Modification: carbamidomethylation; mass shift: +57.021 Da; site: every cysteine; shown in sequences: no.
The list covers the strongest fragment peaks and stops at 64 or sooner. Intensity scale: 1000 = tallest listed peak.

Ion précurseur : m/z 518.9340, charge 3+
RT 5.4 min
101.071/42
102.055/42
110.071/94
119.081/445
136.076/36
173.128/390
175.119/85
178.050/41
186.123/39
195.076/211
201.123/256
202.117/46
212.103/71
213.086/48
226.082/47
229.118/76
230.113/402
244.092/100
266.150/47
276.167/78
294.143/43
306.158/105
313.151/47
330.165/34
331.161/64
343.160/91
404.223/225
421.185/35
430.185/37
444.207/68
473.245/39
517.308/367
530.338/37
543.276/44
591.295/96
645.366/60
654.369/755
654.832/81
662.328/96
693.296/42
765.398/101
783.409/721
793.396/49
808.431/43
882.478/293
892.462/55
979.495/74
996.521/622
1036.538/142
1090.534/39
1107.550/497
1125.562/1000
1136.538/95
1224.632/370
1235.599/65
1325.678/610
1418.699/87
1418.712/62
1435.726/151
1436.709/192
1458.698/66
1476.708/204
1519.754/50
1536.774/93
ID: TQTVENVEHLQTR [0.99]
Chemical formula: C64H107N21O24 | Precursor mass error: +0.2 ppm | Backbone bonds with an ion: 11 of 12 | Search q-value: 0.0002 | Observed mass: 1553.780 Da
Assignments:
101.071/42 imm(Q)
102.055/42 imm(E)
110.071/94 imm(H)
119.081/445 unknown
136.076/36 unknown
173.128/390 int(TV-28)
175.119/85 y1
178.050/41 unknown
186.123/39 unknown
195.076/211 unknown
201.123/256 int(TV)
202.117/46 a2
212.103/71 b2-18
213.086/48 b2-17
226.082/47 int(EN-18)
229.118/76 int(VE)
230.113/402 b2
244.092/100 int(EN)
266.150/47 unknown
276.167/78 y2
294.143/43 unknown
306.158/105 unknown
313.151/47 b3-18
330.165/34 int(TVE)
331.161/64 b3
343.160/91 int(VEN)
404.223/225 y3
421.185/35 unknown
430.185/37 unknown
444.207/68 int(TVEN)
473.245/39 unknown
517.308/367 y4
530.338/37 unknown
543.276/44 unknown
591.295/96 unknown
645.366/60 unknown
654.369/755 y5
654.832/81 y11-17^2+
662.328/96 unknown
693.296/42 unknown
765.398/101 y6-18
783.409/721 y6
793.396/49 unknown
808.431/43 unknown
882.478/293 y7
892.462/55 unknown
979.495/74 y8-17
996.521/622 y8
1036.538/142 unknown
1090.534/39 unknown
1107.550/497 y9-18
1125.562/1000 y9
1136.538/95 unknown
1224.632/370 y10
1235.599/65 unknown
1325.678/610 y11
1418.699/87 unknown
1418.712/62 unknown
1435.726/151 y12-18
1436.709/192 y12-17
1458.698/66 unknown
1476.708/204 unknown
1519.754/50 unknown
1536.774/93 unknown

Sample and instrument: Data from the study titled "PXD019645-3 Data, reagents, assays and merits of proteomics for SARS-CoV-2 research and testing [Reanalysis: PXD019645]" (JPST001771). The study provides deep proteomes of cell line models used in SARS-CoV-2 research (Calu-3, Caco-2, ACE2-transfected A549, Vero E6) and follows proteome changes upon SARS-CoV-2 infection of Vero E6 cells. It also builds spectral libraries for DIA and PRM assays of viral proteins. Sample details: material: cells. Cleavage enzyme: trypsin. Mass spectrometer: Orbitrap Fusion Lumos.